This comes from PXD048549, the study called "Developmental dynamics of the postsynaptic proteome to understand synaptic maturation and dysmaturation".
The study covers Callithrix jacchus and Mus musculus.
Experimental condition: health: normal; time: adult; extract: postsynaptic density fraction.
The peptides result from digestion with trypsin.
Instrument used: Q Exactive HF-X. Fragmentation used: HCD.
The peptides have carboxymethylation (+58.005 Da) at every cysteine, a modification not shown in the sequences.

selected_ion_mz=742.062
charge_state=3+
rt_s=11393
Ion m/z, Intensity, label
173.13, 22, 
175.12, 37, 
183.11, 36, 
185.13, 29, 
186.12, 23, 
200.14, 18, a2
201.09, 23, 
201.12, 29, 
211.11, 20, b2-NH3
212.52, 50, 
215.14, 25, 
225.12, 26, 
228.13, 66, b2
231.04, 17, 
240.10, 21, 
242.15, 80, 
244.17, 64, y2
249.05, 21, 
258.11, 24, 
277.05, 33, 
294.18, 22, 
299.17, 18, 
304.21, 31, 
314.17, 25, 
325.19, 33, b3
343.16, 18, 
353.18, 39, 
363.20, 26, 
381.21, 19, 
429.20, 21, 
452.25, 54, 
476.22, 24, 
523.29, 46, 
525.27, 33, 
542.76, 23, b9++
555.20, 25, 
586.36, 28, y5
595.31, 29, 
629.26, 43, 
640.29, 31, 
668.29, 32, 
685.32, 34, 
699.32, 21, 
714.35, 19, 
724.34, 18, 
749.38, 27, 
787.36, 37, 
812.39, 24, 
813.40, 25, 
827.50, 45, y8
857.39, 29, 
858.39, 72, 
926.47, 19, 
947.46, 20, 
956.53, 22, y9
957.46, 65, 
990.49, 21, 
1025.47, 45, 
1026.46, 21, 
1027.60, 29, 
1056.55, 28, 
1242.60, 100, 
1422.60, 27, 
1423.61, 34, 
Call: INPLHQHEDIAEGAITIQPK
Assignment confidence: 0.90
Modified residues: none
Formula: C98H158N28O31
Theoretical neutral mass: 2223.1648 Da
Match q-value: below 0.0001
Likely also present: LQGEVVAFDYQSK, 2+, precursor 742.38. Ions: b2 242.15, b3 299.17, y4 525.27, y5 640.29, y6 787.36, y7 858.39, y8 957.46, y11 1242.60